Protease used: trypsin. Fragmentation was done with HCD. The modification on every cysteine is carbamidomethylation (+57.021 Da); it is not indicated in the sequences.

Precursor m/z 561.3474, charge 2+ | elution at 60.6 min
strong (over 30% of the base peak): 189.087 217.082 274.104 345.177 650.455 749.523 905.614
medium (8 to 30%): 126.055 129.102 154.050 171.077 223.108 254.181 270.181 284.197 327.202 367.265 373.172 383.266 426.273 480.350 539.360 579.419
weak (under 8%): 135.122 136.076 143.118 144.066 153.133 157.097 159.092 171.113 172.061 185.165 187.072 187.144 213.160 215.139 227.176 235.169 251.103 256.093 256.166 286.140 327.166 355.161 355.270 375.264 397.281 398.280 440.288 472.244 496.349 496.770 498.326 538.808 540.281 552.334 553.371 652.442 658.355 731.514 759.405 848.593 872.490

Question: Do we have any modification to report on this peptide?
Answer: Yes, it carries a heavy SILAC label on K11.

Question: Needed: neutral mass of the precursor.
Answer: It is 1120.680 Da, since (m/z − 1.00728) × 2 gives that value.

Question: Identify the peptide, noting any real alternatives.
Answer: SEGVVAVLLTK[Label:13C(6)] [near certain]

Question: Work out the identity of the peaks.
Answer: 129.102 internal GV-CO; 135.122 y1-H2O; 143.118 internal VA-CO; 153.133 y1; 157.097 internal GV; 171.113 internal VA; 185.165 internal VL-CO; 187.072 internal EG; 187.144 internal LT-CO; 189.087 a2; 213.160 internal VL; 215.139 internal LT; 217.082 b2; 227.176 internal LL; 254.181 y2; 256.093 b3-H2O; 256.166 internal GVV; 270.181 internal VVA; 274.104 b3; 284.197 internal AVL; 286.140 internal EGV; 327.202 internal GVVA; 345.177 a4; 355.161 b4-H2O; 367.265 y3; 373.172 b4; 375.264 y7^2; 383.266 internal VAVL; 397.281 internal AVLL; 398.280 internal AVLL+i; 472.244 b5; 480.350 y4; 579.419 y5; 650.455 y6; 731.514 y7-H2O; 749.523 y7; 848.593 y8; 905.614 y9

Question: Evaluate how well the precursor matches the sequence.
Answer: From the calculated m/z, 561.3472, an error of +0.3 ppm follows.

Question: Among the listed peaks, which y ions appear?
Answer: y1, y2, y3, y4, y5, y6, y7, y8 and y9.